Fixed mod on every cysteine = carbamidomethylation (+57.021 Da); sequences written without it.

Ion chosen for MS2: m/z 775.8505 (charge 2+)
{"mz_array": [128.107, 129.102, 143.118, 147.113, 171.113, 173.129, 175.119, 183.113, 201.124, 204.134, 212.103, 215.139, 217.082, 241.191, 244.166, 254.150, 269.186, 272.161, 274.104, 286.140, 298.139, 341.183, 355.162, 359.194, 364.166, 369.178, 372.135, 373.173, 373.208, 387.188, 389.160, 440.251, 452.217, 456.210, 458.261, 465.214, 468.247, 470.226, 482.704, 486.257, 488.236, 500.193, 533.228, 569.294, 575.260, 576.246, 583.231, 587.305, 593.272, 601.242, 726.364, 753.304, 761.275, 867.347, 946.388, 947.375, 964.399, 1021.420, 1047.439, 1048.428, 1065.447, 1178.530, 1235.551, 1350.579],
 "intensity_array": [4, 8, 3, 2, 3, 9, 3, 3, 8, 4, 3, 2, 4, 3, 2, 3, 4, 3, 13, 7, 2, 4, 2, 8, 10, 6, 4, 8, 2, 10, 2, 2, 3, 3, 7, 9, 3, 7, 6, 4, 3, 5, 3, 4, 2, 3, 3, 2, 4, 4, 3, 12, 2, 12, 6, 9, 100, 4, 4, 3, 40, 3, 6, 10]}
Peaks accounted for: 147.113 [y1] | 204.134 [y2] | 364.166 [y3] | 465.214 [y4] | 593.272 [y5] | 753.304 [y6] | 867.347 [y7] | 964.399 [y8] | 482.704 [y8^2] | 1065.447 [y9] | 533.228 [y9^2] | 1178.530 [y10] | 1235.551 [y11] | 1350.579 [y12] | 201.124 [b2] | 373.173 [b4] | 486.257 [b5] | 587.305 [b6] | 129.102 [y1-H2O] | 575.260 [y5-H2O] | 576.246 [y5-NH3] | 946.388 [y8-H2O] | 947.375 [y8-NH3] | 1047.439 [y9-H2O] | 1048.428 [y9-NH3] | 183.113 [b2-H2O] | 298.139 [b3-H2O] | 355.162 [b4-H2O] | 468.247 [b5-H2O] | 569.294 [b6-H2O] | 173.129 [a2] | 458.261 [a5] | 143.118 [int GL-CO] | 171.113 [int GL] | 212.103 [int PN] | 215.139 [int LT] | 217.082 [int TD] | 254.150 [int GLT-H2O] | 272.161 [int GLT] | 274.104 [int TDG] | 286.140 [int DGL] | 372.135 [int PNC] | 387.188 [int TDGL] | 500.193 [int PNCQ] | 601.242 [int PNCQT] | 761.275 [int PNCQTC]
Proposed peptide: VTDGLTPNCQTCGK (very strong)
Modifications: only the fixed ones
Elemental formula: C61H103N19O24S2
Monoisotopic mass: 1549.6865 Da
Precursor neutral mass: 1549.686 Da
Order taken from the database: V1-T2

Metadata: The sample was obtained from Borreliella burgdorferi. Recorded for this sample: run type: fraction series; strain: B31-5A4; extract: total proteome, high pH reversed-phase fractionation; fraction: fraction 10.